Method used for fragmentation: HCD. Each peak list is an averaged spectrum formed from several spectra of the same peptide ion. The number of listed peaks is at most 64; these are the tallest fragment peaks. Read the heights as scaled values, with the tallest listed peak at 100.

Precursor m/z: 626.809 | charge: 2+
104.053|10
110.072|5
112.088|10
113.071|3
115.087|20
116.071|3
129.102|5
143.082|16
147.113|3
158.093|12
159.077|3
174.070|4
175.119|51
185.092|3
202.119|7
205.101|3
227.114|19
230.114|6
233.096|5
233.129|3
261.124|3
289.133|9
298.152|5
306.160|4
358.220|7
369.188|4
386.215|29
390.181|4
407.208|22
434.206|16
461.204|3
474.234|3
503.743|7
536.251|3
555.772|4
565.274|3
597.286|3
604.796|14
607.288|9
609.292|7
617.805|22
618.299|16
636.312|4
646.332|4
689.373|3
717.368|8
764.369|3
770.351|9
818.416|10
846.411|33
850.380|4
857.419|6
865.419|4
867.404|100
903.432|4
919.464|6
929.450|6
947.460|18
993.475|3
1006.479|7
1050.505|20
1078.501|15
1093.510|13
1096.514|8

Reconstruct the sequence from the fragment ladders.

In neutral form, the 2+ precursor at m/z 626.809 has a mass of 1251.603 Da.

For the y series, read from the C-terminus and start from water plus a proton (19.018):
y1 175.119: +156.101 = R
y2 306.160: +131.041 = M
y3 407.208: +101.048 = T
y4 536.251: +129.043 = E
y5 607.288: +71.037 = A
y6 770.351: +163.063 = Y
y7 867.404: +97.053 = P
Delta (MH+ - last y): 385.21 = a gap, left open

For the b series, read from the N-terminus and start from a proton (1.007):
b2 143.082: +142.075 = perhaps A + A
b3 230.114: +87.032 = S
b4 386.215: +156.101 = R
b6 646.332: +260.117 = possibly L/I + M(+15.99), or P + Y (order not shown)
b7 717.368: +71.036 = A
b8 846.411: +129.043 = E
b9 947.460: +101.049 = T
b10 1078.501: +131.041 = M
What is left from the last b ion to MH+ less water: 156.10 = R

These singly charged ions give only part of the sequence: [gap 142.075]SRPYAETMR.

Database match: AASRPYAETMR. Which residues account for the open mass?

142.075 = AA (calculated 142.074)
Its calculated mass is 1251.603 Da, and the precursor gives 1251.603.

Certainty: 0.99
Matched peaks:
  104.053 imm M
  112.088 imm R-NH3
  115.087 a2
  143.082 b2
  158.093 y1-NH3
  159.077 internal-AS
  175.119 y1
  202.119 a3
  205.101 internal-TM-CO
  230.114 b3
  233.096 internal-TM
  233.129 internal-PY-CO
  261.124 internal-PY
  289.133 y2-NH3
  306.160 y2
  358.220 a4
  369.188 b4-NH3
  386.215 b4
  390.181 y3-NH3
  407.208 y3
  434.206 y7++
  461.204 internal-PYAE
  474.234 b9++
  503.743 y8-NH3++
  536.251 y4
  555.772 y9++
  607.288 y5
  617.805 p-H2O++
  618.299 p-NH3++
  646.332 b6
  689.373 a7
  717.368 b7
  770.351 y6
  818.416 a8
  846.411 b8
  850.380 y7-NH3
  867.404 y7
  919.464 a9
  929.450 b9-H2O
  947.460 b9
  1006.479 y8-NH3
  1050.505 a10
  1078.501 b10
  1093.510 y9-NH3